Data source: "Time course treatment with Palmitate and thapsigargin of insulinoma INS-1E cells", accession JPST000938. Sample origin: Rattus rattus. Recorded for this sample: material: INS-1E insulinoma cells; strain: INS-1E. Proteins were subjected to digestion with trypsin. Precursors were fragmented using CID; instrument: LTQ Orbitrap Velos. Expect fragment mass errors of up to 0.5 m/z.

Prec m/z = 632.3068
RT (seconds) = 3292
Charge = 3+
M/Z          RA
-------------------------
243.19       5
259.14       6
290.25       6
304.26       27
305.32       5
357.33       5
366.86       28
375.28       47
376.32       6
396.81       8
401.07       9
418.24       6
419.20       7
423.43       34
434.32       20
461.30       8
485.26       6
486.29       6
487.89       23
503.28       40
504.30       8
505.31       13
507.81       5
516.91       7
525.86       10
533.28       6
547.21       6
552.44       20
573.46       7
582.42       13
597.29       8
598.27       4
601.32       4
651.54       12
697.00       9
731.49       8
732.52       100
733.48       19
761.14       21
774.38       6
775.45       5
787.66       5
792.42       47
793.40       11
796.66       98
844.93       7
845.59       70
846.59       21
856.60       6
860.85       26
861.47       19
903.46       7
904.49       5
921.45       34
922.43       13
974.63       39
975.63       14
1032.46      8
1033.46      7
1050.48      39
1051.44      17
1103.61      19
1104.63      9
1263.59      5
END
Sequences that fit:
* (itraq8)-EANLLEEC(cam)EQAER - 99%
Chemical formula: C70[13C]7H127N22[15N]O30S; Calculated monoisotopic mass: 1893.9045 Da; Mass error: -3.1 ppm; Bonds covered: 11 of 12
Peak labels: 304.26 y2; 357.33 y3-18; 366.86 b4^2; 375.28 y3; 376.32 y3 M+1; 396.81 y6^2; 423.43 b5^2; 434.32 b1; 461.30 y7^2; 485.26 y4-18; 487.89 b6^2; 503.28 y4; 504.30 y4 M+1; 505.31 b2; 516.91 y8-18^2; 525.86 y8^2; 552.44 b7^2; 573.46 y9-18^2; 582.42 y9^2; 601.32 b3-18; 697.00 b9^2; 731.49 y12^2; 732.52 b4; 733.48 b4 M+1; 761.14 b10^2; 774.38 y6-18; 792.42 y6; 793.40 y6 M+1; 796.66 b11^2; 845.59 b5; 846.59 b5 M+1; 860.85 b12^2; 903.46 y7-18; 904.49 y7-18 M+1; 921.45 y7; 922.43 y7 M+1; 974.63 b6; 975.63 b6 M+1; 1032.46 y8-18; 1050.48 y8; 1051.44 y8 M+1; 1103.61 b7; 1104.63 b7 M+1; 1263.59 b8